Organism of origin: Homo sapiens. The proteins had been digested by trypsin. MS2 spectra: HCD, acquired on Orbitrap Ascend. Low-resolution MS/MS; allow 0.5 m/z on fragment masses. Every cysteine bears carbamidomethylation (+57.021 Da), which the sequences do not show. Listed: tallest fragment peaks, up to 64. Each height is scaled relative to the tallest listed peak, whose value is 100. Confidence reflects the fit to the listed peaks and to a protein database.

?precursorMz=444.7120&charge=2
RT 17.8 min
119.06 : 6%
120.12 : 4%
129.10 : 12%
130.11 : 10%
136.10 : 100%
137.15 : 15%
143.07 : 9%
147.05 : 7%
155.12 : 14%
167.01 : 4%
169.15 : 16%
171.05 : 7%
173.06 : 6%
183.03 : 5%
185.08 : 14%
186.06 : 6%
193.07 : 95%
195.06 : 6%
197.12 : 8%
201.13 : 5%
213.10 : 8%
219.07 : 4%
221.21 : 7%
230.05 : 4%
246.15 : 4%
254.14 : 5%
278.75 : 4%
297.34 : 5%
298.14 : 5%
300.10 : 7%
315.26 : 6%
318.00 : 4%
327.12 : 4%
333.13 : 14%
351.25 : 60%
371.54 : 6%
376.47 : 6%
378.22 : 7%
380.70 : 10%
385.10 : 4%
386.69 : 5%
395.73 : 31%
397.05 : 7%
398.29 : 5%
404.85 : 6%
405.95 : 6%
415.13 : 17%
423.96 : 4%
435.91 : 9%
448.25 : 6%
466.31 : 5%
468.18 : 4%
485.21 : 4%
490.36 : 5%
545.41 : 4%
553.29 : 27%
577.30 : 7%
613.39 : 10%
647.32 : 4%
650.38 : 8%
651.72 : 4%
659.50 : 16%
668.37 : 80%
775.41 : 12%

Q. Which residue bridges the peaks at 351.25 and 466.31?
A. The residue mass of aspartate (D) is 115.03, which matches the gap of 115.06.

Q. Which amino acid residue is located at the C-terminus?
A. It is lysine (K).

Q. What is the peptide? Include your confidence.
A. GYDSDPVK[Label:13C(6)15N(2)] (99%)

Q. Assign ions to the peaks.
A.
136.10	Y immonium
155.12	y1
193.07	a2
221.21	b2
254.14	y2
318.00	b3-H2O
333.13	y3-H2O
351.25	y3
435.91	precursor-H2O^2
448.25	y4-H2O
466.31	y4
553.29	y5
650.38	y6-H2O
668.37	y6